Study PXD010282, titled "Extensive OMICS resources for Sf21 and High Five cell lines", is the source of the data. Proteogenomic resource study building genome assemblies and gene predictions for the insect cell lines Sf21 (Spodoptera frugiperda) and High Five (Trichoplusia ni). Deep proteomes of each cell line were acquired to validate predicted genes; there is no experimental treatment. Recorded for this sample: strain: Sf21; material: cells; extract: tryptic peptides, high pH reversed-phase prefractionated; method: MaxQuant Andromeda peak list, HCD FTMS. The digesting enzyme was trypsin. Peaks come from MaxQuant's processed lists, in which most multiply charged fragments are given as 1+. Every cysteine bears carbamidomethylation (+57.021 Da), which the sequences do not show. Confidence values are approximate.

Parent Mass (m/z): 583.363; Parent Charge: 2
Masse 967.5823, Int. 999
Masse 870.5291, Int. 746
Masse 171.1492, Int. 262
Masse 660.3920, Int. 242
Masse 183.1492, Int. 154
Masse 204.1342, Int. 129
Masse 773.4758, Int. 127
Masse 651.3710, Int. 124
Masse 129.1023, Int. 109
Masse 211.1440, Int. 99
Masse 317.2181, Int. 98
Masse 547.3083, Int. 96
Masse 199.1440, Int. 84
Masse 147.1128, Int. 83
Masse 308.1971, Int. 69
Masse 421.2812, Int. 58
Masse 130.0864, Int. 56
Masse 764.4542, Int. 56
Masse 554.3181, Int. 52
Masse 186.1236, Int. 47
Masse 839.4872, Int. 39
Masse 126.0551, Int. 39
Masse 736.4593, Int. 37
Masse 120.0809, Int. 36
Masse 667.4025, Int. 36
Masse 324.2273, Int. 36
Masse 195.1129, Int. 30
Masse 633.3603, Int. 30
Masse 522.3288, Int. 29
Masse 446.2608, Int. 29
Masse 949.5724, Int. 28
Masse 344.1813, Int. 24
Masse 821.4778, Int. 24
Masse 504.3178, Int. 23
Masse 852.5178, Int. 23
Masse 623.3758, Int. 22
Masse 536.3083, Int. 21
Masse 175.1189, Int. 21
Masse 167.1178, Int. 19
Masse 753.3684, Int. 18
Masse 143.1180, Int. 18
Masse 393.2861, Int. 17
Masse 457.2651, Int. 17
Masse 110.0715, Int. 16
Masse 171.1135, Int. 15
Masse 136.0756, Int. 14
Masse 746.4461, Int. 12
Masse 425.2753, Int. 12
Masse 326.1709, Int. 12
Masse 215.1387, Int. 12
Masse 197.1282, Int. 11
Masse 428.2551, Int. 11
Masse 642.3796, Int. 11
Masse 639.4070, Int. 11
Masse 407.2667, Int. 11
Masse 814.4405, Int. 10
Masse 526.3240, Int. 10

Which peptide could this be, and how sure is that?
VVPPILTELGK (confident)

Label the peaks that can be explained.
129.1023 is y1-18 | 130.0864 is y1-17 | 143.1180 is int. LG-28 | 147.1128 is y1 | 167.1178 is int. PP-28 | 171.1135 is int. LG | 171.1492 is a2 | 183.1492 is int. PI-28 | 186.1236 is y2-18 | 195.1129 is int. PP | 197.1282 is int. VP | 199.1440 is b2 | 204.1342 is y2 | 211.1440 is int. PI | 215.1387 is int. LT | 308.1971 is int. PPI | 317.2181 is y3 | 324.2273 is int. PIL | 326.1709 is int. LTE-18 | 344.1813 is int. LTE | 407.2667 is int. VPPI | 421.2812 is int. PPIL | 425.2753 is int. PILT | 446.2608 is y4 | 457.2651 is int. ILTE | 522.3288 is int. PPILT | 547.3083 is y5 | 554.3181 is int. PILTE | 642.3796 is y6-18 | 651.3710 is int. PPILTE | 660.3920 is y6 | 667.4025 is int. PILTEL | 773.4758 is y7 | 852.5178 is y8-18 | 870.5291 is y8 | 949.5724 is y9-18 | 967.5823 is y9

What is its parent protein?
Citrate synthase (LOC118262833, A0A2H1VNY9, Spodoptera frugiperda), residues 385 to 395; number of other genes with the same peptide: 1.

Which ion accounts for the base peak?
The m/z 967.5823 peak is y9, meaning the last 9 residues (PPILTELGK), charge 1+.

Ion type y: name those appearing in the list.
y1, y2, y3, y4, y5, y6, y7, y8 and y9.

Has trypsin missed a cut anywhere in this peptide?
Missed cleavages: none.